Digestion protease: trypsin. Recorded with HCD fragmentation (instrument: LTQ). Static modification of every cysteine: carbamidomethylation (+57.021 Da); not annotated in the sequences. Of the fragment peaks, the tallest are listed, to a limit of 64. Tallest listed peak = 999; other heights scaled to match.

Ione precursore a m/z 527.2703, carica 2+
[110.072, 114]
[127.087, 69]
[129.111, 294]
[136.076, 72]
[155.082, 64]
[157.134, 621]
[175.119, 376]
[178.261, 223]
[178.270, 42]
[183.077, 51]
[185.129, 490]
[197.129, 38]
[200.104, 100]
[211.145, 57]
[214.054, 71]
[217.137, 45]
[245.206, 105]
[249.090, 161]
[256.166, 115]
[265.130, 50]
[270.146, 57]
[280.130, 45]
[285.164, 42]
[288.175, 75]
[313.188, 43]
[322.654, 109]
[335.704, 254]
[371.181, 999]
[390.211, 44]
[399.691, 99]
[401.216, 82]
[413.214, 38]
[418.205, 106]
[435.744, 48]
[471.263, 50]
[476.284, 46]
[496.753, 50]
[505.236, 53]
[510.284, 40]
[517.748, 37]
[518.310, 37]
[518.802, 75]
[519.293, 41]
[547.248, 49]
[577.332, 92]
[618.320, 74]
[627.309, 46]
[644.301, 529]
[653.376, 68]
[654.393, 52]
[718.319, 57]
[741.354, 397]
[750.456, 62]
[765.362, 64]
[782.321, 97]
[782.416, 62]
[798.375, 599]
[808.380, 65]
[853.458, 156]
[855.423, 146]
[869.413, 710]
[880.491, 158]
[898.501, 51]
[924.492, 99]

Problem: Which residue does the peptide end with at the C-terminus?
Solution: It is arginine (R).

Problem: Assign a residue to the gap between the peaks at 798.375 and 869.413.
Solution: With a residue mass of 71.037, alanine (A) matches the gap of 71.038.

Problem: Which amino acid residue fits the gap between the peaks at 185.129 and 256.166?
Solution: Measured gap 71.037 versus residue mass 71.037: a match to alanine (A).

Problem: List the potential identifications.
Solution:
1) ALAGPPEGADR: secure, 99%

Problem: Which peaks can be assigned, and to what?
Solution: 127.09 = int. GP-CO, 155.08 = int. GP, 157.13 = a(2)+, 175.12 = y(1)+, 185.13 = b(2)+, 256.17 = b(3)+, 313.19 = b(4)+, 322.65 = y(6)++, 371.18 = y(7)++, 399.69 = y(8)++, 418.21 = y(4)+, 547.25 = y(5)+, 618.32 = b(7)-H2O+, 644.30 = y(6)+, 741.35 = y(7)+, 798.38 = y(8)+, 869.41 = y(9)+

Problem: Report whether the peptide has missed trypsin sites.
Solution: No site was missed.

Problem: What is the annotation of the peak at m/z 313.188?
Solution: The peak at m/z 313.188 is assigned to b(4)+, which represents the first 4 residues (ALAG), charge 1+.